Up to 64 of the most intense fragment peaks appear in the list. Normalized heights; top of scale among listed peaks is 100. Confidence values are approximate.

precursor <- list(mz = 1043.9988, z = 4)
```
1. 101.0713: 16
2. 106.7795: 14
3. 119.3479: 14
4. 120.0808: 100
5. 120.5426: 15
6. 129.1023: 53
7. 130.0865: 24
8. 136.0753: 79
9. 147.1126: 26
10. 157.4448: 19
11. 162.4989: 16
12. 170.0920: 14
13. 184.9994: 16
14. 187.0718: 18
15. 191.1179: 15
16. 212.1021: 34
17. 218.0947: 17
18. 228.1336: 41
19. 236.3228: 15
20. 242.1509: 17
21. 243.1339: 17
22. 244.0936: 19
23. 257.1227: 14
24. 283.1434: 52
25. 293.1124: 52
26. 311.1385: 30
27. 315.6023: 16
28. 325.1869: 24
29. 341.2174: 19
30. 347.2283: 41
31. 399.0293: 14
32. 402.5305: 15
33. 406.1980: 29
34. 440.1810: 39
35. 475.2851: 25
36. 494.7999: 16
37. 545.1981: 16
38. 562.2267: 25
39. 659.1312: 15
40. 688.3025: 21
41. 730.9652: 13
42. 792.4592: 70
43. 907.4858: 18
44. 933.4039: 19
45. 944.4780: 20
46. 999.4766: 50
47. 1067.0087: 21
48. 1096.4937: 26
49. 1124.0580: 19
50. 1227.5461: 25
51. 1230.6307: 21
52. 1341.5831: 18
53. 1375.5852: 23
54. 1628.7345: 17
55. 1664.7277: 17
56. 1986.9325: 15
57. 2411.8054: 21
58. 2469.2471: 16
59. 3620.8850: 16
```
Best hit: ADNNFNKEQQN[+0.9840]AFYEILNMPNLNEEQRN[+0.9840]GFIQSLK, 0.40 or ADNNFNKEQQ[+0.9840]NAFYEILNMPNLNEEQRN[+0.9840]GFIQSLK, 0.20 or ADNNFNKEQ[+0.9840]QNAFYEILNMPNLNEEQRN[+0.9840]GFIQSLK, 0.15 or anything else, 0.25
Ion assignments (first sequence):
| m/z | ion |
|---|---|
| 120.0808 | immonium F |
| 136.0753 | immonium Y |
| 792.4592 | y7 |
| 129.1023 | y1-H2O |
| 347.2283 | y3 |
| 440.1810 | int(FYE) |
| 406.1980 | int(YEI) |
| 147.1126 | y1 |
| 475.2851 | y4 |
| 562.2267 | b5 |
| 130.0865 | y1-NH3 |
| 325.1869 | int(PNL) |
| 1375.5852 | b12 |
| 688.3025 | b12^2 |
| 944.4780 | y16^2 |
| 341.2174 | int(ILN) |
| 933.4039 | b8 |
| 907.4858 | y8 |
| 187.0718 | b2 |
| 101.0713 | immonium Q |
| 545.1981 | b5-NH3 |

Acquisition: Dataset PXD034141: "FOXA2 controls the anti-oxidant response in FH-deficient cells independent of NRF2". The sample analysed here came from Mus musculus. The sample: strain: Fh1-/- clone 1 cell line; material: cells; genotype: Fh1 knockout; treatment: normal IgG pull-down; time: 48 hours culture; extract: RIME immunoprecipitation, on-bead tryptic digest. The proteins were cleaved with trypsin. Data were collected with HCD fragmentation on Q Exactive HF.